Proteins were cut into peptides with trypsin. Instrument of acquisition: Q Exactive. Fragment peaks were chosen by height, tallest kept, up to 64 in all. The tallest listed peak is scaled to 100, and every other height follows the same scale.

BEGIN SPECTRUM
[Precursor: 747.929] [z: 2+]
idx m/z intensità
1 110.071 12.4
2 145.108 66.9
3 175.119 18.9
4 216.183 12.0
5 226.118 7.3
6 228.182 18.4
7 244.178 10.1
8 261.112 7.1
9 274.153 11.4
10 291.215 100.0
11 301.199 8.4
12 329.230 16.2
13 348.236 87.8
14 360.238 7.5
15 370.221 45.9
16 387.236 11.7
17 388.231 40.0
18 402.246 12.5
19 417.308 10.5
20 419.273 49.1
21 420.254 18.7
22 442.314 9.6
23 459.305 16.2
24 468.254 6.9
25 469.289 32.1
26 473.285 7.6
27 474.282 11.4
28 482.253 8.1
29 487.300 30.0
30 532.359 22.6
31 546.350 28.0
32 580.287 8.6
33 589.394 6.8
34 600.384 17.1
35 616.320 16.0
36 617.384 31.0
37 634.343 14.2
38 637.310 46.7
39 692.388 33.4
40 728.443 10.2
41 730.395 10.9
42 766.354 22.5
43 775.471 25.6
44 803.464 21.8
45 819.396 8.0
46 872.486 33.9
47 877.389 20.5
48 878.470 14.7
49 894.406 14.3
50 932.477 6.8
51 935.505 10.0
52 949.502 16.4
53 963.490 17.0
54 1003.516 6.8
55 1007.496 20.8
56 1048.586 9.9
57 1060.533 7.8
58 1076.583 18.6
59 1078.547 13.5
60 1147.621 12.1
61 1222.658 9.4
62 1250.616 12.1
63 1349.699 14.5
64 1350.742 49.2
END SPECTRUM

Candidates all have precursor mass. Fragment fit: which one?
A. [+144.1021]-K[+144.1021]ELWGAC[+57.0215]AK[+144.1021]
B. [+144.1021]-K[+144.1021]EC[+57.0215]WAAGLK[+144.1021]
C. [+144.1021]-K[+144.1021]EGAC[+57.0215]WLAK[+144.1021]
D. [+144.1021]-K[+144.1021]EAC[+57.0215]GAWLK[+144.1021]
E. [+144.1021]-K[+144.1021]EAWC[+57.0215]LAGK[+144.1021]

[+144.1021]-K[+144.1021]EAWC[+57.0215]LAGK[+144.1021], candidate E. Matching b and y ions: 5 for A, 8 for B, 5 for C, 7 for D and 16 for E.

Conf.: secure
Ions assigned:
- y1, 291.215
- y2, 348.236
- y3, 419.273
- y4, 532.359
- y5, 692.388
- y6, 878.470
- y7, 949.502
- y8, 1078.547
- b1, 417.308
- b2, 546.350
- b3, 617.384
- b4, 803.464
- b5, 963.490
- b5^2, 482.253
- b6, 1076.583
- b7, 1147.621
- y3-17, 402.246
- y7-17, 932.477
- y8-18, 1060.533
- a3, 589.394
- a4, 775.471
- a5, 935.505
- a6, 1048.586
- whole tag, 145.108